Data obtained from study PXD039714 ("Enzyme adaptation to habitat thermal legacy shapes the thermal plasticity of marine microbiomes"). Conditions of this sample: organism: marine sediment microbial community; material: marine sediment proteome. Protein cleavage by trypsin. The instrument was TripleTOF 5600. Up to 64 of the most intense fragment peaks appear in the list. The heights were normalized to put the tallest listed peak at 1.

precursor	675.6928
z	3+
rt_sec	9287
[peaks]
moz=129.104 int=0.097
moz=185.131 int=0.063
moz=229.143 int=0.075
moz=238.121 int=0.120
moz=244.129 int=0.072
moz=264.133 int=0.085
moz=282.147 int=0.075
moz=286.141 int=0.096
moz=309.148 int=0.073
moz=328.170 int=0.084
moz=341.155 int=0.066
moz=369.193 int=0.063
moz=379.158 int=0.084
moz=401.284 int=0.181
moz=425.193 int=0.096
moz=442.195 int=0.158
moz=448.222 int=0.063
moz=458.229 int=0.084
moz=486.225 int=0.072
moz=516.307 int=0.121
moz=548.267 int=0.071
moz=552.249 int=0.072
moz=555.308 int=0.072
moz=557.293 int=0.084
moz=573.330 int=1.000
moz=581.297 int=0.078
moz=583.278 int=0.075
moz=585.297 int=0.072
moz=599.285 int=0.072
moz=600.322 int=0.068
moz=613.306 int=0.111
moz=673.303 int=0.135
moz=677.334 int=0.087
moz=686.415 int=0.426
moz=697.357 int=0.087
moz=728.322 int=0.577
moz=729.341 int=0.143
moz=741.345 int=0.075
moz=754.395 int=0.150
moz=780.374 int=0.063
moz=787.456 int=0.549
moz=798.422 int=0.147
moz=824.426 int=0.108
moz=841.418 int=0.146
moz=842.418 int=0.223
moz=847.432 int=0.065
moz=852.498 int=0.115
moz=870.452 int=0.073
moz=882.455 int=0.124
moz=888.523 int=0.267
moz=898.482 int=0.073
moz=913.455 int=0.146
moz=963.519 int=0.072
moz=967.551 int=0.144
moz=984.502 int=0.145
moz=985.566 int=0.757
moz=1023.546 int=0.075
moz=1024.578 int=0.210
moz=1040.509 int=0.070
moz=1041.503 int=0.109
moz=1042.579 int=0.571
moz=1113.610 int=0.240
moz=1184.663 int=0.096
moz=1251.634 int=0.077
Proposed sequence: DKPASDNIAAGPTTLGDLLR
Chance of being right: 99%
Modified residues: none
Molecular formula: C86H145N25O31
Mass error: +1.4 ppm
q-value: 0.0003
Measured neutral mass: 2024.057 Da
Residues the ladder does not order: D1-K2, P3-N7, L18-R20
Ions assigned:
mz,ion
401.284,y(3)
516.307,y(4)
573.330,y(5)
686.415,y(6)
787.456,y(7)
888.523,y(8)
985.566,y(9)
1042.579,y(10)
1113.610,y(11)
1184.663,y(12)
244.129,b(2)
728.322,b(7)
841.418,b(8)
1040.509,b(11)
967.551,y(9)-H2O
1024.578,y(10)-H2O
798.422,y(16)-H2O(2+)
882.455,y(18)-H2O(2+)
286.141,LGD internal